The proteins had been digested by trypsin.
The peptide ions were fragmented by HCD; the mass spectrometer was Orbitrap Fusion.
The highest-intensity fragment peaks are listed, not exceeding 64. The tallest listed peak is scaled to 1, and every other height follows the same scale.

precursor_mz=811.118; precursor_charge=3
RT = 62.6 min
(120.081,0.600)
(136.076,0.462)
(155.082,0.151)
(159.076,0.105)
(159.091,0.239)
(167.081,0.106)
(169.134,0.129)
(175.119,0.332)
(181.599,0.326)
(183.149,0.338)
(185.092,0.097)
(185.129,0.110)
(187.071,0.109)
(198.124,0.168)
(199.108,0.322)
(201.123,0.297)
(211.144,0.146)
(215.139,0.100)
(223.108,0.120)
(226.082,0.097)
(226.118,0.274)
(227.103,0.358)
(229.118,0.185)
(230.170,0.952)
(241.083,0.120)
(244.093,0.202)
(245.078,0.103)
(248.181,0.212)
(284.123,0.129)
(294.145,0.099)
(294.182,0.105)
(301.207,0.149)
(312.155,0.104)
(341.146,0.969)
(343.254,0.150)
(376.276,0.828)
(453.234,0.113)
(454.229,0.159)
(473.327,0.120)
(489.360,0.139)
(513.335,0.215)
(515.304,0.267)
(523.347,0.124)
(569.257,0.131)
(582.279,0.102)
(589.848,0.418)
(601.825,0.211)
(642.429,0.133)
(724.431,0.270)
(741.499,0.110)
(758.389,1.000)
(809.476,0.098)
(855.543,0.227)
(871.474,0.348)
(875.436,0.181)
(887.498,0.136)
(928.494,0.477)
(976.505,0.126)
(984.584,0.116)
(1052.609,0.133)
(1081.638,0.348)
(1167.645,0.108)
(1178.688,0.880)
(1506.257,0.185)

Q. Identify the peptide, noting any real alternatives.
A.
- (tmt)-AVDQDLGPEVPPENVLGALLR, probability 0.99

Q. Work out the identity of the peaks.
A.
758.389: b5
341.146: PEN internal
230.170: whole tag
1178.688: y11
928.494: b7
589.848: y11 2+
871.474: b6
1081.638: y10
175.119: y1
515.304: b3
855.543: y8
301.207: b1
642.429: y6
284.123: GPE internal
984.584: y9
741.499: y7
294.182: VPP internal

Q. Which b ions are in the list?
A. b1, b3, b5, b6 and b7.

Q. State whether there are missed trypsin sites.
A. None.

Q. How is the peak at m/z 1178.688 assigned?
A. At m/z 1178.688: y11, corresponding to the last 11 residues (PPENVLGALLR), charge 1+.

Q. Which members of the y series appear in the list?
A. y1, y6, y7, y8, y9, y10 and y11.